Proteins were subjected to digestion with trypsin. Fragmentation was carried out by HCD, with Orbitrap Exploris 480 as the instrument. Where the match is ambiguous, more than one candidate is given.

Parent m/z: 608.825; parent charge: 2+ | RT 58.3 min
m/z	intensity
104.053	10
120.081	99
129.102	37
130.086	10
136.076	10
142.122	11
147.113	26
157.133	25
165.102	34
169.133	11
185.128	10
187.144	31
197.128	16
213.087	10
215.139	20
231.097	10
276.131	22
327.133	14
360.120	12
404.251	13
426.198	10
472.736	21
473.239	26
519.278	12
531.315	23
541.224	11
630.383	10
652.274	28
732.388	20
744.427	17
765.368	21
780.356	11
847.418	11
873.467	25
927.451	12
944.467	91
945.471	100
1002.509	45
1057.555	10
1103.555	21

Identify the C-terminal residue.
K, that is, lysine.

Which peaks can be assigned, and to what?
147.113  y1 +K
531.315  y5
630.383  y6 +V
744.427  y7 +N
873.467  y8 +E
1002.509  y9 +E
1103.555  y10 +T
215.139  b2 +LT
129.102  y1-H2O
130.086  y1-NH3
197.128  b2-H2O
187.144  a2

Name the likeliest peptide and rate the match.
LTEENVAEALK, probability 0.99
Likely co-fragmented peptide: FQQTM(+15.99)ILPDNVDKEK (3+, m/z 607.97): y3 404.251, y4 519.278, b5 652.274, y6 732.388, y7 847.418, y8 944.467, y9 1057.555